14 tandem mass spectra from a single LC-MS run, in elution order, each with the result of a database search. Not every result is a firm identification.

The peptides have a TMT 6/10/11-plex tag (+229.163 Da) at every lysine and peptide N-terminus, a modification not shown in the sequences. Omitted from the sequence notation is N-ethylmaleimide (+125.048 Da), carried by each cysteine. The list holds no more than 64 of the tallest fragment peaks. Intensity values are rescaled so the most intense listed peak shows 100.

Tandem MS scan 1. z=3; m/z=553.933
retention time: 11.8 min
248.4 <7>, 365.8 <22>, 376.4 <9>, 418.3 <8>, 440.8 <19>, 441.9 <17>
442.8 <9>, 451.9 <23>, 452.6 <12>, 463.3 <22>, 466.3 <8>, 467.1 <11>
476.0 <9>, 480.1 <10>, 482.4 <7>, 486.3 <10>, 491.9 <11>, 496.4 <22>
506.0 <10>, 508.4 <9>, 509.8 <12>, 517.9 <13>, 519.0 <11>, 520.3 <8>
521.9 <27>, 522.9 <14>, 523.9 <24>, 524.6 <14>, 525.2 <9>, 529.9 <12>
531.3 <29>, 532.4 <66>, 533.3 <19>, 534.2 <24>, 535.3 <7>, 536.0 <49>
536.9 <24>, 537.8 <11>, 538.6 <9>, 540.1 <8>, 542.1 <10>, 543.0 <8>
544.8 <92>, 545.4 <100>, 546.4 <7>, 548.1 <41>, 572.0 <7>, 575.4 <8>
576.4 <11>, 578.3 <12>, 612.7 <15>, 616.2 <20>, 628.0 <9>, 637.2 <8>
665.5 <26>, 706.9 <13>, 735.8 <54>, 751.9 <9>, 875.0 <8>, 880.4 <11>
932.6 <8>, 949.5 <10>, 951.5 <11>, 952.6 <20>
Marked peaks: none
Best hit: none found
Measured neutral mass: 1658.777 Da

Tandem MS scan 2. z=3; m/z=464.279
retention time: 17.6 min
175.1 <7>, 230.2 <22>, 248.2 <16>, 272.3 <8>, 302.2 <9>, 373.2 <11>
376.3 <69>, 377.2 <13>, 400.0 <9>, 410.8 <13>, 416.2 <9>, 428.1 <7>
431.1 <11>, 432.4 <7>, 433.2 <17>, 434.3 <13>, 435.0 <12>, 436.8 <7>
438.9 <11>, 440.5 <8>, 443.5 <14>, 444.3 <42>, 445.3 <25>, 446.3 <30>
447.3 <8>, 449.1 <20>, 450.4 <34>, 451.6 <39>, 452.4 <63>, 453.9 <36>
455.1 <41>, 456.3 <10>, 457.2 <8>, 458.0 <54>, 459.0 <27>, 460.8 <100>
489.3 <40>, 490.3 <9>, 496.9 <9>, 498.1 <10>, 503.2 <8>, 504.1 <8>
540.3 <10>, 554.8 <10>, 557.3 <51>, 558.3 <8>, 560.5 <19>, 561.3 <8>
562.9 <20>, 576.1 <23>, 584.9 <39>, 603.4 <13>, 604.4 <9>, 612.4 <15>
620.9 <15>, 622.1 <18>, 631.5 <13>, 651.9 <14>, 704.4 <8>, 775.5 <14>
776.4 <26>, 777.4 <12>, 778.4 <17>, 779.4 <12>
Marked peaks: none
Best hit: unidentified
Measured neutral mass: 1389.815 Da

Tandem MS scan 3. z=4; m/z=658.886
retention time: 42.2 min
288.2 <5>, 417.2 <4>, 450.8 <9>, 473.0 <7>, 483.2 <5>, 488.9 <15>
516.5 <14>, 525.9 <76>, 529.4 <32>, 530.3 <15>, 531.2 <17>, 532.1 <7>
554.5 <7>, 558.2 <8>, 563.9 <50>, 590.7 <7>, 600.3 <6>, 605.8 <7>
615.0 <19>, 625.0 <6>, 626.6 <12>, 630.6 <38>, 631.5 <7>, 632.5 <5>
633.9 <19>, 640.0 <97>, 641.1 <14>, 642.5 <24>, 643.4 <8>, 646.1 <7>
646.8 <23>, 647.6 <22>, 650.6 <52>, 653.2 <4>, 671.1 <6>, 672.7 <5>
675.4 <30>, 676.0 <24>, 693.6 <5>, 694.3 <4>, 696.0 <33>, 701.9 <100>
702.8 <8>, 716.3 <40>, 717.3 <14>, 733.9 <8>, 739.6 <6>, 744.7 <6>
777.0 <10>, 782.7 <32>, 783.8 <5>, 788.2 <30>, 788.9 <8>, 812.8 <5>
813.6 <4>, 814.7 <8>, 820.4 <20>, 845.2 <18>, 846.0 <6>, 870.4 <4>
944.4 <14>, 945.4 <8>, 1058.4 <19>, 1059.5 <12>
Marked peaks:
* 288.2 = y2 +LR
* 417.2 = y3 +E
* 531.2 = y4 +N
* 716.3 = y6 +GQ
* 944.4 = y7 +C
* 1058.4 = y8 +N
* 642.5 = y10^2 +PQ
* 646.8 = b7^2
* 675.4 = b8^2 +G
* 788.2 = b10^2 +PQ
* 525.9 = b10^3
* 845.2 = b11^2 +N
* 563.9 = b11^3
* 640.0 = b12^3 +C
* 782.7 = b16^3
* 820.4 = b17^3 +L
* 532.1 = y4 13C
* 717.3 = y6 13C
* 1059.5 = y8 13C
Best hit: KRPIILIGPQNCGQNELR
Confidence in the match: probable, 95%
Bond coverage: 9 of 17 | Measured neutral mass: 2631.515 Da

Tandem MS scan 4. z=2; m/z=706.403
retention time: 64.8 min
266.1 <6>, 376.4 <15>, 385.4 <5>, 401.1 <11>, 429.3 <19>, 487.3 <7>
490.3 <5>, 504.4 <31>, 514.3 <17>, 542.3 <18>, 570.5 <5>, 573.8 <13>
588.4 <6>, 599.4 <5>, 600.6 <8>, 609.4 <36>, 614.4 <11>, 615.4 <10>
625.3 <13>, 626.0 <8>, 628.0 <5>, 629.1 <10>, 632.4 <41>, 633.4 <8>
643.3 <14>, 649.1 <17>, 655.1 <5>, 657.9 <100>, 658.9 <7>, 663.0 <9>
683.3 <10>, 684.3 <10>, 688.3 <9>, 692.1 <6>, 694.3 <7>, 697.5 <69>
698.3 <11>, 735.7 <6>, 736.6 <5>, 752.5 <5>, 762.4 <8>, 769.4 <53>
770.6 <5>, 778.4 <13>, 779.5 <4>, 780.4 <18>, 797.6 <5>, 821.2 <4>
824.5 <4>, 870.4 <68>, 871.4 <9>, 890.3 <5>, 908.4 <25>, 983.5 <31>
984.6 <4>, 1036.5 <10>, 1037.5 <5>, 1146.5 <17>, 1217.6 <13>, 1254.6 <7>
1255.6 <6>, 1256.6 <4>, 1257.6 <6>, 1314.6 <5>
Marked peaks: none
Best hit: no reliable match
Measured neutral mass: 1410.791 Da

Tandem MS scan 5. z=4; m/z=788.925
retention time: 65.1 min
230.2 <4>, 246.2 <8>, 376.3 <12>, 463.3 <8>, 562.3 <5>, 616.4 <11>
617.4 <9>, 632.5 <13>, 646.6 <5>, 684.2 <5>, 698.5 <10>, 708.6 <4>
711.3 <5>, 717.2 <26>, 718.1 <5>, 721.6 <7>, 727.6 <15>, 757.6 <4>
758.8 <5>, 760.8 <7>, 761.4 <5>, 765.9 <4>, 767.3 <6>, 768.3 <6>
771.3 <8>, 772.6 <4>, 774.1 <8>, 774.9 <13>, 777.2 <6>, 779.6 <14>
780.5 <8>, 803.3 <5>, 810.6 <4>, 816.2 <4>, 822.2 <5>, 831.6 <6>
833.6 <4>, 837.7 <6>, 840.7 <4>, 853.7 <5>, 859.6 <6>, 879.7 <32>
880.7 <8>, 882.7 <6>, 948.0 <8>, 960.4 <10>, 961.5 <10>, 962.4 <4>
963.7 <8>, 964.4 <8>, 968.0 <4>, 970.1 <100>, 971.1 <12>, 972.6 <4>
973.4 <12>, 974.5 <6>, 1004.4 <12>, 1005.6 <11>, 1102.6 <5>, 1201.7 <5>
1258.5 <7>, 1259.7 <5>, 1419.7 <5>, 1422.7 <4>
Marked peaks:
* 246.2 = y2 +AR
* 777.2 = y7
* 1004.4 = y9 +VQ
* 879.7 = y14^2
* 948.0 = y15^2 +H
* 632.5 = y15^3
* 727.6 = y18^3 +GID
* 757.6 = b5
* 973.4 = b7 +TD
* 1258.5 = b10 +GID
* 698.5 = b11^2 +H
* 717.2 = b16^3
* 970.1 = b23^3
* 960.4 = b14-18^2 or b14-17^2
* 974.5 = b7 13C
* 1259.7 = b10 13C
Best hit: VALLMTDGIDHPKSPDVQSISEDAR
Confidence in the match: probable, 95%
Bond coverage: 7 of 24 | Measured neutral mass: 3151.671 Da

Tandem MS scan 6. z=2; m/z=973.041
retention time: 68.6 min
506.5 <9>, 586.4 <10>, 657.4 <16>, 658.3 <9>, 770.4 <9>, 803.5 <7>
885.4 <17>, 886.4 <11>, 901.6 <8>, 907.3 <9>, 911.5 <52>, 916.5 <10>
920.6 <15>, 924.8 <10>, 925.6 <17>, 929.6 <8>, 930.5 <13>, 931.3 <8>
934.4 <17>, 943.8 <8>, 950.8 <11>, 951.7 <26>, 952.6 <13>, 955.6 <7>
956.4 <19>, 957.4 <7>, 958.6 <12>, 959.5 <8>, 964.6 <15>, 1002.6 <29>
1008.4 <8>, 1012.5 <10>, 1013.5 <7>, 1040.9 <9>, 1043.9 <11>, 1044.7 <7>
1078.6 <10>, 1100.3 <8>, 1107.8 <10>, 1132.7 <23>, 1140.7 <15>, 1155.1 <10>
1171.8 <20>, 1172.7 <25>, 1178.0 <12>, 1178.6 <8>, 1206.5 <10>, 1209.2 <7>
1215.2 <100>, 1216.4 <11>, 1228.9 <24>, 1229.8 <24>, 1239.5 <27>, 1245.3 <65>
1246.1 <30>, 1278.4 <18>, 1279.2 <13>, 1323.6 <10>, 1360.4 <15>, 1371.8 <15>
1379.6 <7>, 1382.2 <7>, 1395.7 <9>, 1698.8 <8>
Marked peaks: none
Best hit: unassigned
Measured neutral mass: 1944.067 Da

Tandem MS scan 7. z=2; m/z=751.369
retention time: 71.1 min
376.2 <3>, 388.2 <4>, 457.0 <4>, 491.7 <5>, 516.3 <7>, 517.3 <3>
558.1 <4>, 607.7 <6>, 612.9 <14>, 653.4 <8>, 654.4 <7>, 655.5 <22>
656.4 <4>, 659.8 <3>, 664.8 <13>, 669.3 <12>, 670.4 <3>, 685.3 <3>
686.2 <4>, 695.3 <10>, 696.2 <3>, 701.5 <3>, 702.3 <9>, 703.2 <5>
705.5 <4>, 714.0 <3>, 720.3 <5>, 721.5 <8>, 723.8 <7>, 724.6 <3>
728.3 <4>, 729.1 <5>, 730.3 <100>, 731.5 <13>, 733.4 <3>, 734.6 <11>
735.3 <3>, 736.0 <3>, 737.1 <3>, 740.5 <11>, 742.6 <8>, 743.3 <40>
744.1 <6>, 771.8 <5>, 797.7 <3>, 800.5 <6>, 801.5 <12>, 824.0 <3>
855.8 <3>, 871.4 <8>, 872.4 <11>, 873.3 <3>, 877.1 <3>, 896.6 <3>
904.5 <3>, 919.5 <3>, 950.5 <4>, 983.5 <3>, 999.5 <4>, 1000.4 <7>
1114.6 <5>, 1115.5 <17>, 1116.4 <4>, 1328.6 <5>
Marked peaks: none
Best hit: no peptide assigned
Measured neutral mass: 1500.723 Da

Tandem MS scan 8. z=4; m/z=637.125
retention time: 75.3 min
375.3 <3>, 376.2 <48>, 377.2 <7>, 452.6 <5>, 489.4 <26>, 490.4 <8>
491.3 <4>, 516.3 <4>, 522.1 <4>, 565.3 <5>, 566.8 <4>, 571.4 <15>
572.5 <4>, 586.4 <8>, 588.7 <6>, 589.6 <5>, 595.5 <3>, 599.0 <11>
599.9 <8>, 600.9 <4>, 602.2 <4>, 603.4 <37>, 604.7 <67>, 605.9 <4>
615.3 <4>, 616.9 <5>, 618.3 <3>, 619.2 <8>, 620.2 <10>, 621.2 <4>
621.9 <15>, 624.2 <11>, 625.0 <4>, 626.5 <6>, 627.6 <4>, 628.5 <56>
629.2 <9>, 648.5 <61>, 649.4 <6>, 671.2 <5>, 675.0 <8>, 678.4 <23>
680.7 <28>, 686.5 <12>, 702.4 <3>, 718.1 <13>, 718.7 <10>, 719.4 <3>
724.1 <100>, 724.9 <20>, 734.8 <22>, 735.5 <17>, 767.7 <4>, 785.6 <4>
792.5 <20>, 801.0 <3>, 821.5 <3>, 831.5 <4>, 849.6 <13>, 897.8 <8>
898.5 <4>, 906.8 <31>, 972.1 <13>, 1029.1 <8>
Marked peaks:
* 376.2 = y1 +K
* 489.4 = y2 +I
* 603.4 = y3 +N
* 621.9 = b7^2
* 678.4 = b8^2 +L
* 792.5 = b10^2 +LD
* 849.6 = b11^2 +N
* 906.8 = b12^2 +N
* 972.1 = b13^2 +M
* 1029.1 = b14^2 +N
* 377.2 = y1 13C
* 490.4 = y2 13C
Best hit: DLKAENLLLDNNMNIK
Confidence in the match: confident, 98%
Bond coverage: 8 of 15 | Measured neutral mass: 2544.471 Da

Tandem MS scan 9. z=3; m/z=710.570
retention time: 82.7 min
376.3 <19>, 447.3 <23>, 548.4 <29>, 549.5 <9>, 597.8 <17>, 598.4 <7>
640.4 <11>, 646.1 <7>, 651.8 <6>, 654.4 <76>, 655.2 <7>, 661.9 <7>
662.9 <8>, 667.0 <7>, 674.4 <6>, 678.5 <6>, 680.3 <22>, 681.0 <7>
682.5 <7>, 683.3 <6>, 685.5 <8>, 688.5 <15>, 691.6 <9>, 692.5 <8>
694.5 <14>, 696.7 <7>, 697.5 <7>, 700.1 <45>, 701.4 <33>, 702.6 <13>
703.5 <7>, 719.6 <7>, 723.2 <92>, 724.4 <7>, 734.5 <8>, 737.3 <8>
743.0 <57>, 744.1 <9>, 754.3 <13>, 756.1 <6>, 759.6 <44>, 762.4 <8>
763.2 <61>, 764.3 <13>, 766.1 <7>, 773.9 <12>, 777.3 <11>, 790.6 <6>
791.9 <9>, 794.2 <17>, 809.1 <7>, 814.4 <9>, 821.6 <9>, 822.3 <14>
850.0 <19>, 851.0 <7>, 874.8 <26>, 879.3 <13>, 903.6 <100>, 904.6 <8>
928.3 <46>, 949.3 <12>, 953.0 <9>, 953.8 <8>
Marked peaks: none
Best hit: no peptide assigned
Measured neutral mass: 2128.688 Da

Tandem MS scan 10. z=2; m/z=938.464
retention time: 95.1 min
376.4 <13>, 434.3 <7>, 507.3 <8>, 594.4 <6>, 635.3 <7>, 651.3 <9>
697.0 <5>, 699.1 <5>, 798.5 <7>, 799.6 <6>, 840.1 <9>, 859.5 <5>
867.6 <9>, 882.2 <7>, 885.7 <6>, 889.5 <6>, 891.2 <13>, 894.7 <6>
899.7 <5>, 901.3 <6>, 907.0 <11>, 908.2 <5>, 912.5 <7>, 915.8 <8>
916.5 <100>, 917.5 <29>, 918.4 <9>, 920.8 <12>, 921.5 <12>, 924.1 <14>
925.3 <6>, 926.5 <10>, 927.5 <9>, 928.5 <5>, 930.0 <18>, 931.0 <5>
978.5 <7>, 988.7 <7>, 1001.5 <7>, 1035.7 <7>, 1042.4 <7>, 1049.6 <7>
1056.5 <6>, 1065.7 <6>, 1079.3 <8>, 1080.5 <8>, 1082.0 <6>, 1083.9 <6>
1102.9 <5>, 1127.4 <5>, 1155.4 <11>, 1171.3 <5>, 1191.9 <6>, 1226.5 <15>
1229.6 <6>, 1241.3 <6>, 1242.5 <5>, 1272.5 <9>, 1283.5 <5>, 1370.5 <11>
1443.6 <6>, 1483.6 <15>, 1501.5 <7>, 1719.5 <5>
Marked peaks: none
Best hit: unassigned
Measured neutral mass: 1874.913 Da

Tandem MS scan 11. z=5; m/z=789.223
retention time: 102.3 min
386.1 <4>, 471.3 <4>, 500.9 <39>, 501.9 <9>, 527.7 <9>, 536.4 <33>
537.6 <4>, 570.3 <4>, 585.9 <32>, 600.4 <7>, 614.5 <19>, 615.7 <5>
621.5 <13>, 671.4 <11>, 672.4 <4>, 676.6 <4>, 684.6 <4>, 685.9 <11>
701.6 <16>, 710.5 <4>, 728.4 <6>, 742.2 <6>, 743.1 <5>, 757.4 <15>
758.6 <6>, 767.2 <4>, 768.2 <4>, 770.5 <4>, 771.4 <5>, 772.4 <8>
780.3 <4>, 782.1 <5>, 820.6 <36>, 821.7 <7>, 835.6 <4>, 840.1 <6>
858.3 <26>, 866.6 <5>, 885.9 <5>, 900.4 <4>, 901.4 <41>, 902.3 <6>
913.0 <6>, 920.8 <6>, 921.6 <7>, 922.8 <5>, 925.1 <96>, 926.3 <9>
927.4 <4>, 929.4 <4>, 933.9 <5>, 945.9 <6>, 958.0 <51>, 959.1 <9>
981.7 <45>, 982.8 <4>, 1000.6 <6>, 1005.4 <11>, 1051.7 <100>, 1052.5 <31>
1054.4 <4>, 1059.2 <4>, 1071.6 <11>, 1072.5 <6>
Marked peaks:
* 1051.7 = y14^2
* 701.6 = y14^3
* 820.6 = y15^3 +K
* 858.3 = y16^3 +L
* 901.4 = y17^3 +E
* 925.1 = y18^3 +A
* 958.0 = y19^3 +V
* 981.7 = y20^3 +A
* 1005.4 = y21^3 +A
* 570.3 = b3 +LNL
* 728.4 = b5 +SA
* 929.4 = b7 +SN
* 1000.6 = b8 +A
* 500.9 = b8^2
* 1071.6 = b9 +A
* 536.4 = b9^2
* 585.9 = b10^2 +V
* 621.5 = b11^2 +A
* 685.9 = b12^2 +E
* 710.5 = b5-18
* 1072.5 = b9 13C
Best hit: LNLSASNAAVAELKPDCCIDDVIHHEVK
Confidence in the match: probable, 90%
Bond coverage: 10 of 27 | Measured neutral mass: 3941.079 Da

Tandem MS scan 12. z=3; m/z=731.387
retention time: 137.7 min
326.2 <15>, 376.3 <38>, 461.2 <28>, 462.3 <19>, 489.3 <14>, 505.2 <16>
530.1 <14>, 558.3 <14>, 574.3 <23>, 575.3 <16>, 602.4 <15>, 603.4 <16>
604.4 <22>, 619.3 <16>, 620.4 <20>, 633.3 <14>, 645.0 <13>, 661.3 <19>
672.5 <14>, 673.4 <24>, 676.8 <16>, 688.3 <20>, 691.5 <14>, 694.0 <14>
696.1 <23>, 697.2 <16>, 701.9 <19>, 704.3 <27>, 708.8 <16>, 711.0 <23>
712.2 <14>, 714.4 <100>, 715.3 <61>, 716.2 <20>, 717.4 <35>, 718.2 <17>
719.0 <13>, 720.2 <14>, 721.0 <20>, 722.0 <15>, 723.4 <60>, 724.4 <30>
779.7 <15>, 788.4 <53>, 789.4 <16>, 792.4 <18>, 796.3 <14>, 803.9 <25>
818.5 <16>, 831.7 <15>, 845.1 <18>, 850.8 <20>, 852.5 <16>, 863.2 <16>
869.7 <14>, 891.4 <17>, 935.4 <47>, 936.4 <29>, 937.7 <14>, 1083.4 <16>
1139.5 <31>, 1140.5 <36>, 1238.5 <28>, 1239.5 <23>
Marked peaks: none
Best hit: unassigned
Measured neutral mass: 2191.139 Da

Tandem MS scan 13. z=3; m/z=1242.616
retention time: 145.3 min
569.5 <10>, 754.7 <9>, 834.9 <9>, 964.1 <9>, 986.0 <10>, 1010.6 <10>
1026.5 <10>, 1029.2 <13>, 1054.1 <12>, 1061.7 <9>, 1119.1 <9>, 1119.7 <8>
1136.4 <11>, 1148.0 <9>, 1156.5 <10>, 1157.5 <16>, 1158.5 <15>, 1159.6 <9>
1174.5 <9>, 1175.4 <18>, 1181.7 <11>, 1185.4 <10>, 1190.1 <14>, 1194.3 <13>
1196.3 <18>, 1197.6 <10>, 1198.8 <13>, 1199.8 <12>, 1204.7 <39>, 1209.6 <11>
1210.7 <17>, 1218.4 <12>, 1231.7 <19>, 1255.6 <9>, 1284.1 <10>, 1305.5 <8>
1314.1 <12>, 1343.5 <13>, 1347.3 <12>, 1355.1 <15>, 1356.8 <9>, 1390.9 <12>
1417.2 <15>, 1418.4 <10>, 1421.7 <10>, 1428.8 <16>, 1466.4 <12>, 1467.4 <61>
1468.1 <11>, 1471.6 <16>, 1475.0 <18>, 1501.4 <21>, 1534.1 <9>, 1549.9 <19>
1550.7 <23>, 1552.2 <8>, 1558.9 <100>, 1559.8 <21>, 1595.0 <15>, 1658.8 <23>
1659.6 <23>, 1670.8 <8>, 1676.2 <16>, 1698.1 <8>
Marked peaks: none
Best hit: not identified
Measured neutral mass: 3724.826 Da

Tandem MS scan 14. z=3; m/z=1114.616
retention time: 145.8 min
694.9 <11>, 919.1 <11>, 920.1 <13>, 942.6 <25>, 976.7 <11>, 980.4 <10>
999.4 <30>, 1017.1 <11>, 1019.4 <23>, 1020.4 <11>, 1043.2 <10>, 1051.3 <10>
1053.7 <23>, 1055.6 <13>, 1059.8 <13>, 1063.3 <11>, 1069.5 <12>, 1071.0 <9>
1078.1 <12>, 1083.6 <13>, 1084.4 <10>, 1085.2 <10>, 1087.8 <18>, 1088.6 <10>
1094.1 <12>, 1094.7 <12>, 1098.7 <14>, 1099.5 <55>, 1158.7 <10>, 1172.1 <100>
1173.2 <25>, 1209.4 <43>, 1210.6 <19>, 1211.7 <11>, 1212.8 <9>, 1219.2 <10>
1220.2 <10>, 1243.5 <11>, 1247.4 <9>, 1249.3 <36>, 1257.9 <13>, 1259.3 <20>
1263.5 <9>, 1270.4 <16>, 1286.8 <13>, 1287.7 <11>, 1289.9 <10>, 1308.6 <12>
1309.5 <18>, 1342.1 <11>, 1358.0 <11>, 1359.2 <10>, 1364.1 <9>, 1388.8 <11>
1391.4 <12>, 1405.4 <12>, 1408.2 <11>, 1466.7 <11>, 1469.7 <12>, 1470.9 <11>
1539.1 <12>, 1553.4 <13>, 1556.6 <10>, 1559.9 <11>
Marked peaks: none
Best hit: unknown
Measured neutral mass: 3340.826 Da

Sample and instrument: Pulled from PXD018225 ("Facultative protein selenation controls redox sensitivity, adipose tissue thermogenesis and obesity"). Source species: Mus musculus. The sample was digested using trypsin. Spectra were acquired by CID fragmentation; the instrument was LTQ Orbitrap Velos. MS2 resolution: low (0.5 m/z tolerance).